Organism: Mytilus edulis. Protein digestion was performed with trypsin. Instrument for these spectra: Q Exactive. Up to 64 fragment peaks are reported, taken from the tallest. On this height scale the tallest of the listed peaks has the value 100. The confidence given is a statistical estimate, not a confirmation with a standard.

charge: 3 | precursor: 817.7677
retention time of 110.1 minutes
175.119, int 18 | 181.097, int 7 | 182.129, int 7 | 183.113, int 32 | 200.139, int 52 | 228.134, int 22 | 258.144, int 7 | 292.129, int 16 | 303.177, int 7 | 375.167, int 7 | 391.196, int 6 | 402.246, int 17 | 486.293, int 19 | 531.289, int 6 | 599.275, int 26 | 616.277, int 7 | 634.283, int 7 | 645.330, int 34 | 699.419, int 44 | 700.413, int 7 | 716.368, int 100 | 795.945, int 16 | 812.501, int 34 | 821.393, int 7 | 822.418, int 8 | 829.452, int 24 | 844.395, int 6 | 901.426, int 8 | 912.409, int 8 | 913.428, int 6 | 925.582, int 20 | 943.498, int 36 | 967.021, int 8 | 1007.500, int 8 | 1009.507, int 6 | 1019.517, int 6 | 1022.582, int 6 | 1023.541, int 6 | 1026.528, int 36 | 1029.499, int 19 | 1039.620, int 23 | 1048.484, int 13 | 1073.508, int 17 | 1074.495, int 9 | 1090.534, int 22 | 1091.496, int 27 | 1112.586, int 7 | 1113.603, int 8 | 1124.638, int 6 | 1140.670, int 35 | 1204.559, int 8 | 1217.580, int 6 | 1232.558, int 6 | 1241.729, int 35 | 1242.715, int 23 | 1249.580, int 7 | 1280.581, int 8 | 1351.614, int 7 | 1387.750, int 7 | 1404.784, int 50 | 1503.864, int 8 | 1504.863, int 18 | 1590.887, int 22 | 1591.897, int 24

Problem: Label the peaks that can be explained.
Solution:
a2: 200.139
y12: 1404.784
y6: 699.419
y11: 1241.729
y10: 1140.670
y7: 812.501
y14 isotope: 1591.897
y9: 1039.620
b2: 228.134
y14: 1590.887
y8: 925.582
b9-18: 1029.499
y4: 486.293
internal-YQ: 292.129
y14(2+): 795.945
y17(2+): 967.021
y13: 1503.864
y12-17: 1387.750
b5-18: 616.277
b5: 634.283
y19(2+): 1112.586
y2-18: 258.144
b7-17: 844.395
b3: 391.196

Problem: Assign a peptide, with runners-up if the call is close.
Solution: QVYQDNLSVYTTNLLGRPLEK
Match probability: 99%

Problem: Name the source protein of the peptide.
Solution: EXOC1 (MEDL_20355, A0A8S3RGS6), residues 199 to 219; the same sequence is also encoded elsewhere (other genes: 1).